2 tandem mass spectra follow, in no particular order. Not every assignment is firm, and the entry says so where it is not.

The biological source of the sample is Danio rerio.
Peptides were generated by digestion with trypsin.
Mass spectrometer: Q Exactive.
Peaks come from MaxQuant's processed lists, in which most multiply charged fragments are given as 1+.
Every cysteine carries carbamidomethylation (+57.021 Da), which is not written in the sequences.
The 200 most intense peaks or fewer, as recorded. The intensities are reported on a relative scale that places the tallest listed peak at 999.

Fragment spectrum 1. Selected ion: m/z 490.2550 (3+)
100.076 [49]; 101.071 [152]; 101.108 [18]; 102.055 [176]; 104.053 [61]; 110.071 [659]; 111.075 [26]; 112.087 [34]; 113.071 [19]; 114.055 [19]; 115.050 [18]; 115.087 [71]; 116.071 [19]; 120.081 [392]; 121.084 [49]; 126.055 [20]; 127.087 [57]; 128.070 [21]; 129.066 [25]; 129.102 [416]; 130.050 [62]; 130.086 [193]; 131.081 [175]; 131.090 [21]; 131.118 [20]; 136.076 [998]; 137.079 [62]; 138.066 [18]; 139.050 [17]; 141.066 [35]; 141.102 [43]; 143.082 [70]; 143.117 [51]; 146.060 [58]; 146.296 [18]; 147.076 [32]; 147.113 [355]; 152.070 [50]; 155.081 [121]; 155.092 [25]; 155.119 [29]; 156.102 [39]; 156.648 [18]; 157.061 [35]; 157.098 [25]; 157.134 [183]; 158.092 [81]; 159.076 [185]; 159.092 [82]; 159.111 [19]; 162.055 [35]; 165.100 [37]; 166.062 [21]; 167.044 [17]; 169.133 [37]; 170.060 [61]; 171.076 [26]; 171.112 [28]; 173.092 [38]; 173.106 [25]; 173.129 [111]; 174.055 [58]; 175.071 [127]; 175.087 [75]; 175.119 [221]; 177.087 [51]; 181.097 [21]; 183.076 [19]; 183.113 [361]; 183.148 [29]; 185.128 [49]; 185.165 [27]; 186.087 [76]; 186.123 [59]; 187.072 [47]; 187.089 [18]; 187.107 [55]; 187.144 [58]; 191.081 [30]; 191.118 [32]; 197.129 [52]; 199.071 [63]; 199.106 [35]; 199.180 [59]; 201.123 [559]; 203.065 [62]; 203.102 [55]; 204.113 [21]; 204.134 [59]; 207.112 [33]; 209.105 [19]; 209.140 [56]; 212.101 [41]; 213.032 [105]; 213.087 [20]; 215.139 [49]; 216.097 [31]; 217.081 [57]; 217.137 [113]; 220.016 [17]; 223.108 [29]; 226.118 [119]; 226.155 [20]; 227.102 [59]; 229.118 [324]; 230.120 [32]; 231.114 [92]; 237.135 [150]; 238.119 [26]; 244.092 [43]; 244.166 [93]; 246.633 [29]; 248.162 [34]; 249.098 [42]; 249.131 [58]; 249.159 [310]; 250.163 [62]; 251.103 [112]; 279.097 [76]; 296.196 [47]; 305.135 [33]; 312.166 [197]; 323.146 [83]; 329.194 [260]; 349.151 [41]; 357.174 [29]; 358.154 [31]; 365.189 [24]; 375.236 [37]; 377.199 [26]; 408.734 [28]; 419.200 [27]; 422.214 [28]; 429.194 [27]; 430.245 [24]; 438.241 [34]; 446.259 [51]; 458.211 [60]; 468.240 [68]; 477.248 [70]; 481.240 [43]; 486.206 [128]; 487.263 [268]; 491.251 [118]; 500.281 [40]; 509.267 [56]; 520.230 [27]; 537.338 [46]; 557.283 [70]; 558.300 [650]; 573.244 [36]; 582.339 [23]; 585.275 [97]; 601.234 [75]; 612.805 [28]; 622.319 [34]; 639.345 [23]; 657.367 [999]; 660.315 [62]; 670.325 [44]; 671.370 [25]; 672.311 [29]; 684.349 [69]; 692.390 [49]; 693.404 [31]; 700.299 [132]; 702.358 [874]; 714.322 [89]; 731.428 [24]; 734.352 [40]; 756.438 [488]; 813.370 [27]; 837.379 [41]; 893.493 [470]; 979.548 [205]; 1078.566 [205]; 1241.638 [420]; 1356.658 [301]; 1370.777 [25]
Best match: TGTLTQNIMTFNK
Estimated confidence: very low, 30%
Annotation: 101.071 is immonium Q; 101.108 is immonium K; 104.053 is immonium M; 120.081 is immonium F; 121.084 is immonium F+i; 129.102 is y1-H2O; 130.086 is y1-NH3; 131.081 is y2^2; 131.090 is y1-NH3+i; 141.066 is b2-H2O; 147.113 is y1; 159.076 is b2; 377.199 is y6^2; 509.267 is y4; 684.349 is y12^2

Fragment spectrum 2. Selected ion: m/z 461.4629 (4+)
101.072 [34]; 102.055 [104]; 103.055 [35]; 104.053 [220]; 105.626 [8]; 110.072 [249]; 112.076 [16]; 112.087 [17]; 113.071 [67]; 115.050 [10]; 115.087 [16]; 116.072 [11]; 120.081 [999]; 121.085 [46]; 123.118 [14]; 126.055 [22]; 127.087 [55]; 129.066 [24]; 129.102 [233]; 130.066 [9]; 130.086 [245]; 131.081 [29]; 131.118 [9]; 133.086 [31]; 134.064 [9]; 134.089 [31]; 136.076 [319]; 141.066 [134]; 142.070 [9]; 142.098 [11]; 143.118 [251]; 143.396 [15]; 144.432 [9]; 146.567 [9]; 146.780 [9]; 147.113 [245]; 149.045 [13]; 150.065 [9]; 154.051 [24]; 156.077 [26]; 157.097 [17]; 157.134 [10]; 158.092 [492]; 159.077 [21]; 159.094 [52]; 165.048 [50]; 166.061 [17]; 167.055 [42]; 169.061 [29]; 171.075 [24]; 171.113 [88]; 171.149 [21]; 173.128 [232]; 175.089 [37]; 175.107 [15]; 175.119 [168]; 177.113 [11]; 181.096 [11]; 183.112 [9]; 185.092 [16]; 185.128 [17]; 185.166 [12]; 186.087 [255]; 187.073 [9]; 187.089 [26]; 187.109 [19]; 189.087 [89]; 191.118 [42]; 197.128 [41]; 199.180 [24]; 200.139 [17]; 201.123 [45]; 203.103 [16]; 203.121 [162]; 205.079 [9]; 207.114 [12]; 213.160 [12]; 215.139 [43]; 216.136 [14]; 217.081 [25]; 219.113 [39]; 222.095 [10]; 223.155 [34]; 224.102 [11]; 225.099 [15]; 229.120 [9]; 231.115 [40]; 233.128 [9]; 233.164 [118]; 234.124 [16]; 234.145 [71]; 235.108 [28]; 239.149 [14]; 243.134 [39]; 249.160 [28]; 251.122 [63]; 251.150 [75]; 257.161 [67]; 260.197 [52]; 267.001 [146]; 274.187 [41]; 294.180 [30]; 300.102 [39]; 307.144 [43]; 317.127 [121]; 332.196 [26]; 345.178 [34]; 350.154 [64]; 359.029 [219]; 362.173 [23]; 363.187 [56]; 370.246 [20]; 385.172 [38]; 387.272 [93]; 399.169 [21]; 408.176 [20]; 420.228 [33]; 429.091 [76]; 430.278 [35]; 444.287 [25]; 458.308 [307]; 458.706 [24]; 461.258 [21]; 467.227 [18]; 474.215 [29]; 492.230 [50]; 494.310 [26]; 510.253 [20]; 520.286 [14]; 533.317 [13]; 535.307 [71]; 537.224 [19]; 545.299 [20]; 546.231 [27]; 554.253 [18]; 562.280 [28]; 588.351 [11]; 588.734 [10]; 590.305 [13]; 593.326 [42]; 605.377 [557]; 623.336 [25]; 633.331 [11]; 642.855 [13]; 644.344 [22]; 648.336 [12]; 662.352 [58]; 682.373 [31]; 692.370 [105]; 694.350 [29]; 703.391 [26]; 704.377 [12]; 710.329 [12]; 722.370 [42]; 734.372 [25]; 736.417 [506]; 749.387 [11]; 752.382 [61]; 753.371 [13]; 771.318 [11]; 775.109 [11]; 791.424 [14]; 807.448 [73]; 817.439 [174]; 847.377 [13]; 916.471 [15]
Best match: EDHGRGYFEFIEESK
Estimated confidence: fairly high, 90%
Calculated monoisotopic mass: 1841.8220 Da; Bonds covered: 6 of 14; Order not shown by the fragments: E1-Y7, F8-E9, F10-I11
Annotation: 102.055 is a1; 110.072 is immonium H; 112.087 is immonium R-NH3; 120.081 is immonium F; 121.085 is immonium F+i; 129.102 is y1-H2O; 130.086 is y1-NH3; 136.076 is immonium Y; 147.113 is y1; 216.136 is y2-H2O; 217.081 is a2; 234.145 is y2; 345.178 is y3-H2O; 363.187 is y3; 399.169 is b7-H2O^2; 408.176 is b7^2; 474.215 is y4-H2O; 492.230 is y4; 537.224 is b9-H2O^2; 546.231 is b9^2; 734.372 is y6-H2O; 752.382 is y6